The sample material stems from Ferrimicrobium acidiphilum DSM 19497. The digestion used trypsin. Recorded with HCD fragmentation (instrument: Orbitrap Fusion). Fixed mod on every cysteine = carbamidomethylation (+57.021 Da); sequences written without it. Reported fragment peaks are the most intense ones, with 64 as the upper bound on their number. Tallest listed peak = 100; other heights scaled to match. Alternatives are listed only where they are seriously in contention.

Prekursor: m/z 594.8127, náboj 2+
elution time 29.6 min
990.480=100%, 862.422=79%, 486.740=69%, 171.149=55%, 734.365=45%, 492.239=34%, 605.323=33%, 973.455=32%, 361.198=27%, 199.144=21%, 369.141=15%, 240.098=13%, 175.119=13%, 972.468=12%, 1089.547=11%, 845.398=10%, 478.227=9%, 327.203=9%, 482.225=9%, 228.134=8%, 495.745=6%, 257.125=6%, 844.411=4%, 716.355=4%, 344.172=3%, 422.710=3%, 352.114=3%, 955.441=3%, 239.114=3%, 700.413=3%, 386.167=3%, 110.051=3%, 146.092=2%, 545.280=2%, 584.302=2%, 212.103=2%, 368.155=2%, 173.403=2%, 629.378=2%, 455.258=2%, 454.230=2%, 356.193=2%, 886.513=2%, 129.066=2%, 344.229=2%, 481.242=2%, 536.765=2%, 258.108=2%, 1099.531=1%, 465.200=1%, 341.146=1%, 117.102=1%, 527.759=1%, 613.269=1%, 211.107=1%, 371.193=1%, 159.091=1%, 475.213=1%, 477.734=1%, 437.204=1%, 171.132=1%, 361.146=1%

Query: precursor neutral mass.
Using (m/z − 1.00728) × 2, the mass is 1187.611 Da.

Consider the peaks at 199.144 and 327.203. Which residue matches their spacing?
Spacing 128.059 -> glutamine (Q), residue mass 128.059.

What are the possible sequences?
VVQQELMWR (0.99)

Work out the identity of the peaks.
{"immonium W": 159.091, "a2": 171.149, "y1": 175.119, "b2": 199.144, "internal-VQ": 228.134, "internal-QE-H2O": 240.098, "internal-QQ": 257.125, "internal-QE": 258.108, "b3": 327.203, "y2-NH3": 344.172, "internal-VQQ": 356.193, "y2": 361.198, "internal-QQE-H2O": 368.155, "internal-QEL": 371.193, "internal-QQE": 386.167, "y6-H2O++": 422.710, "b4": 455.258, "y3-NH3": 475.213, "y7-H2O++": 486.740, "y3": 492.239, "y7++": 495.745, "y8-NH3++": 536.765, "y8++": 545.280, "b5": 584.302, "y4": 605.323, "y5-H2O": 716.355, "y5": 734.365, "y6-H2O": 844.411, "y6-NH3": 845.398, "y6": 862.422, "y7-H2O": 972.468, "y7-NH3": 973.455, "y7": 990.480, "y8": 1089.547}